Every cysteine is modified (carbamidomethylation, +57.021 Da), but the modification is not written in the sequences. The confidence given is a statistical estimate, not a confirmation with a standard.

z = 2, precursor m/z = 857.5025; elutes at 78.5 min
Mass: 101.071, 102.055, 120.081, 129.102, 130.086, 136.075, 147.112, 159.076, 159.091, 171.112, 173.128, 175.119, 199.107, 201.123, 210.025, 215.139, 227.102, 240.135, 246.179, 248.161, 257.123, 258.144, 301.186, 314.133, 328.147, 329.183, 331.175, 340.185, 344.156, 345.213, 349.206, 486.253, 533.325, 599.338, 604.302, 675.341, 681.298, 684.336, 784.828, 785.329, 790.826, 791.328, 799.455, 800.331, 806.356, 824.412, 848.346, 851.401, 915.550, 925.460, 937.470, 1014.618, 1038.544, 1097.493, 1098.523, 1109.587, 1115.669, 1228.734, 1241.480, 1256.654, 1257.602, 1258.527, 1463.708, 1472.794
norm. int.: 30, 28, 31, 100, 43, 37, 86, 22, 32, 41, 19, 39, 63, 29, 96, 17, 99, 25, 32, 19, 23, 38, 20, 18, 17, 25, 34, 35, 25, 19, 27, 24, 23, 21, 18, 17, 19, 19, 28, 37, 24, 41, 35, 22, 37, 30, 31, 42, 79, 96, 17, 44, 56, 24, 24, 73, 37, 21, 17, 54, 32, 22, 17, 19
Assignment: KLEDLTVGPVLTVTTK [0.98]
PTMs: none
Formula: C77H136N18O25
Theoretical neutral mass: 1712.9924 Da
Precursor mass error: -1.1 ppm
Cleavages seen: 7 of 15
Neutral mass: 1712.990 Da
Stretches of unproven order: K1-D4, G8-V13
Identified fragments: imm(E) = 102.055, y1-H2O = 129.102, y1-NH3 = 130.086, y1 = 147.112, internal TVG-H2O = 240.135, y2 = 248.161, internal TVG = 258.144, y3 = 349.206, b4 = 486.253, b5 = 599.338, b7 = 799.455, y9 = 915.550, y10 = 1014.618, y11 = 1115.669, y12 = 1228.734

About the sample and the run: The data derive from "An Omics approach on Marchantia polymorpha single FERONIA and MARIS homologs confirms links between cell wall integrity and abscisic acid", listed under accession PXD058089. The sample material stems from Marchantia polymorpha. Recorded for this sample: run type: fraction series; material: thallus with rhizoids; pooled conditions: Tak-1, Tak-2, Mpfer-1, Mpmri-1; extract: strong cation exchange fractionation; fraction: SCX fraction 7. Digestion: trypsin. The instrument was Q Exactive Plus, and the fragmentation method was HCD.